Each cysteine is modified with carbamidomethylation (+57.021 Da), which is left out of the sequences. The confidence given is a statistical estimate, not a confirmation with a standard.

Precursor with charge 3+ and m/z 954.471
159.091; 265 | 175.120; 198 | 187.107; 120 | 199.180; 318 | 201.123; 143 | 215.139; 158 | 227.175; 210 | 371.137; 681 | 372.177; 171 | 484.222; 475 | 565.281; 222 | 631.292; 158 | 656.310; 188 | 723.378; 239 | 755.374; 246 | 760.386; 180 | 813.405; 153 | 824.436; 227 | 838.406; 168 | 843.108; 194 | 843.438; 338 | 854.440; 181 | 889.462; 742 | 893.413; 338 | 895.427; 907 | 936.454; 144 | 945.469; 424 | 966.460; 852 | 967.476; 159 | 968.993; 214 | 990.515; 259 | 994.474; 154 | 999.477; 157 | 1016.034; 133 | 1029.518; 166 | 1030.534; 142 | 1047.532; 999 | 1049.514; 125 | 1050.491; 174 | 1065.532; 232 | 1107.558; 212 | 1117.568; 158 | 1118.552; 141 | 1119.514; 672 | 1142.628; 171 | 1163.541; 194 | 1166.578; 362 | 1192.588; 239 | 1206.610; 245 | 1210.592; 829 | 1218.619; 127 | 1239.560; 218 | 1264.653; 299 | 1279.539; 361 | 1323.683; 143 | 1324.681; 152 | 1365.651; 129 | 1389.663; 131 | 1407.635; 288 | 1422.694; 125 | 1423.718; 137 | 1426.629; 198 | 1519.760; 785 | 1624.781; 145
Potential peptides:
1. LITFDMGGTSTDVSLIYGTPNITTESK 90%
Modifications: none | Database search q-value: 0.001 | Organism: Aquifex aeolicus | Residues the ladder does not order: T3-T9, S10-D12, V13-L15, P20-I22, T23-K27
What each peak is: 199.180 -> a2, 227.175 -> b2, 565.281 -> y5, 889.462 -> y8, 936.454 -> b9, 990.515 -> y9, 1029.518 -> y10-H2O, 1047.532 -> y10, 1192.588 -> y11-H2O, 1210.592 -> y11, 1239.560 -> b12, 1323.683 -> y12, 1324.681 -> y12 isotope, 1365.651 -> y26-H2O++, 1407.635 -> b14-H2O

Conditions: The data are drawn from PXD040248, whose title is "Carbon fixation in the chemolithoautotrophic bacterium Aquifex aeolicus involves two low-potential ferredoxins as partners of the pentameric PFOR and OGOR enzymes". Source organism: Aquifex aeolicus. Cells lysed, total soluble and membrane proteins solubilised in 5% SDS, trypsin digested on S-Trap micro columns; nano-LC C18 (EASY-spray) on Q Exactive Plus, top-10 data-dependent acquisition, Proteome Discoverer/Sequest search. The sample: strain: VF5; material: cells; medium: SME mineral medium with thiosulfate under H2/CO2; time: late exponential phase; extract: total protein extract (5% SDS), S-Trap digestion. The protein sample was treated with trypsin for digestion. Fragmented using HCD.